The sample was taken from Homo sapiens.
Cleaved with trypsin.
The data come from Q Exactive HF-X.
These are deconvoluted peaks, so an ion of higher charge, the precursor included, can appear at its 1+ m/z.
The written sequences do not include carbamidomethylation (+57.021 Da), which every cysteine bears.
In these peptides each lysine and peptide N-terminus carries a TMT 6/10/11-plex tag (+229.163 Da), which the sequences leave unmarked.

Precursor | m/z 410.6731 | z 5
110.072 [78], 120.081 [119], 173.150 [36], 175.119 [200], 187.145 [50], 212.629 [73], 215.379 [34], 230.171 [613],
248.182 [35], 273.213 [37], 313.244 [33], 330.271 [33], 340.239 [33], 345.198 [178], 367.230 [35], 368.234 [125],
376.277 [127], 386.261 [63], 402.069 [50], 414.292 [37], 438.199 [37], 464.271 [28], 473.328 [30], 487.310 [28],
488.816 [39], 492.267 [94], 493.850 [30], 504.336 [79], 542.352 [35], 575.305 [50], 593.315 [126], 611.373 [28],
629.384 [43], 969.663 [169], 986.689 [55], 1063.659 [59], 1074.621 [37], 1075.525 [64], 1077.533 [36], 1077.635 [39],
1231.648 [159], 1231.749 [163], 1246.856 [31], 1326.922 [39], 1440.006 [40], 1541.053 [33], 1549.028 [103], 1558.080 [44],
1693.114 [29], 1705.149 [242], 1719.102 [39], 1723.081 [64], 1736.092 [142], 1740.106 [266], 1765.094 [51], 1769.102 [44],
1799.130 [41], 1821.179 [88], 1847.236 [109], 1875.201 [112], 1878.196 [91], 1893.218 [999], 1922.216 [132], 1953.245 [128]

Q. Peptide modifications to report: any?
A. None.

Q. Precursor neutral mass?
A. It comes to 2048.329 Da, via (m/z − 1.00728) × 5.

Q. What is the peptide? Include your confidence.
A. {"DFTLKPKKR": 0.99}

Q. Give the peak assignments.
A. immonium F (120.081), y1 (175.119), whole tag (230.171), b1 (345.198), a2 (464.271), b2 (492.267), y4(2+) (493.850), b3-H2O (575.305), b3 (593.315), y4-NH3 (969.663), y4 (986.689), b5 (1063.659), y5-NH3 (1326.922), y6-NH3 (1440.006), y7-NH3 (1541.053), y7 (1558.080), y8 (1705.149)

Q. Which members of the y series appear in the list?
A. y1, y4, y7 and y8.

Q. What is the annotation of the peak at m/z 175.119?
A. m/z 175.119 is identified as y1, representing the last residue (R), charge 1+.